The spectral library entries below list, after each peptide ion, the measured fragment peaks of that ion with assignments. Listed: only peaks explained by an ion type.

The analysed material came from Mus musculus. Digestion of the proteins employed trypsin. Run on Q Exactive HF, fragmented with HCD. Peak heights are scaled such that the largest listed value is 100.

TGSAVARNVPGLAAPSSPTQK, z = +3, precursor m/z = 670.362
101.071	8	immonium Q
129.103	17	y1-H2O+
130.086	8	y1-NH3+
147.113	18	y1+
155.081	14	int PG
159.077	11	b2+
199.107	8	int PT
268.165	12	int PGL
275.172	10	y2+
339.203	12	int PGLA
372.698	41	y7++
455.254	6	y4-H2O+
473.273	19	y4+
505.773	12	b11++
560.305	10	y5+
562.309	9	b12++
597.838	12	b13++
647.334	14	y6+
744.388	100	y7+
757.394	10	b8+
797.422	8	y8-H2O+
815.422	25	y8+
828.467	15	a9+
856.464	41	b9+
886.460	19	y9+
1010.538	18	b11+
1153.632	11	y12+
1265.681	9	b14+
Match confidence: 99%

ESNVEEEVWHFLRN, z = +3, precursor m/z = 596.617
102.055	42	a1+
110.072	49	immonium H
120.081	37	immonium F
159.092	23	immonium W
189.087	26	a2+
199.071	43	b2-H2O+
201.124	20	int VE-CO
202.082	17	int SN
229.119	17	int VE
231.097	16	int EE-CO
241.082	29	int EE-H2O
259.093	30	int EE
289.161	24	y2+
313.114	80	b3-H2O+
331.125	14	b3+
343.691	34	y5++
358.162	11	int VEE
370.125	22	int EEE-H2O
388.135	24	int EEE
402.247	22	y3+
412.182	17	b4-H2O+
436.730	26	y6++
486.263	17	y7++
541.778	13	y8-H2O++
549.316	69	y4+
550.787	11	y8++
606.303	19	y9-H2O++
606.802	20	y9-H2O++ isotope
615.306	38	y9++
669.345	14	y5-NH3+
670.823	46	y10-H2O++
679.827	51	y10++
686.373	100	y5+
729.361	13	y11++
729.859	15	y11++ isotope
855.432	16	y6-NH3+
872.450	68	y6+
971.521	24	y7+
1100.560	12	y8+
1229.596	10	y9+
Match confidence: 99%

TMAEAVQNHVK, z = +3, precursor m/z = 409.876
101.072	22	immonium Q
102.056	16	immonium E
104.053	10	immonium M
110.072	29	immonium H
129.103	59	y1-H2O+
130.086	45	y1-NH3+
147.113	100	y1+
205.101	60	a2+
233.095	13	b2+
246.181	11	y2+
272.125	23	int AEA
366.215	7	y3-NH3+
380.166	7	int QNH
383.241	10	y3+
398.228	11	y7++
479.275	12	y4-H2O+
497.282	11	y4+
608.315	17	y5-NH3+
625.342	26	y5+
724.409	17	y6+
795.447	26	y7+
924.494	6	y8+
Match confidence: 99%

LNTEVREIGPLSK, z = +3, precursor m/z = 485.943
102.056	17	immonium E
112.087	15	immonium R-NH3
129.102	98	y1-H2O+
130.086	55	y1-NH3+
147.113	90	y1+
200.139	14	a2+
211.108	25	b2-NH3+
216.134	27	y2-H2O+
228.134	29	b2+
234.145	92	y2+
444.280	14	y4+
499.804	40	y9++
501.303	25	y5+
564.324	23	y10++
614.849	87	y11++
662.864	38	y12-H2O++
663.358	89	y12-NH3++
671.870	100	y12++
1092.562	13	b10-NH3+
1109.586	14	b10+
Match confidence: 99%

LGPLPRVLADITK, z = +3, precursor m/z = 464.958
127.087	7	int GP-CO
129.103	28	y1-H2O+
130.086	26	y1-NH3+
143.117	13	a2+
147.113	47	y1+
155.081	12	int GP
171.112	23	b2+
183.149	42	int PL-CO
211.144	15	int PL
230.150	10	y2-H2O+
240.172	3	a3+
248.160	38	y2+
268.165	5	b3+
361.244	21	y3+
408.257	20	y11+++
497.807	4	y9-H2O++
498.298	5	y9-NH3++
506.811	100	y9++
547.310	5	y5+
563.351	21	y10++
603.370	3	y11-NH3++
611.879	52	y11++
631.878	5	y12-NH3++
640.389	84	y12++
652.376	21	int PRVLAD
1012.608	9	y9+
1032.615	17	b10+
Match confidence: 99%

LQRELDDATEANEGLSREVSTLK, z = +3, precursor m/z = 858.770
102.055	10	immonium E
129.102	65	y1-H2O+
130.086	59	y1-NH3+
147.113	100	y1+
260.197	41	y2+
361.243	20	y3+
448.276	32	y4+
512.754	19	b9-H2O++
521.761	13	b9++
545.318	35	y10++
547.347	13	y5+
577.282	15	b10-H2O++
586.285	15	b10++
621.807	10	b11++
666.858	10	y12++
702.376	30	y13++
743.341	19	b13++
755.403	61	b6+
844.433	28	y16-NH3++
852.769	54	prec-H2O+++
852.940	33	y16++
853.103	98	prec-NH3+++
870.430	55	b7+
910.458	36	y17++
919.520	12	y8+
941.469	26	b8+
1014.487	37	b18++
1024.519	12	y19++
1042.518	16	b9+
1064.015	27	b19++
1089.620	22	y10+
1098.541	16	b20-H2O++
1099.027	19	b20-NH3++
1107.537	31	b20++
1149.061	44	b21-H2O++
1158.069	68	b21++
1171.563	24	b10+
1205.601	10	b22-H2O++
1214.607	60	b22++
1218.666	10	y11+
1242.580	16	b11+
1332.711	13	y12+
1485.696	10	b13+
1486.692	11	b13+ isotope
Match confidence: 99%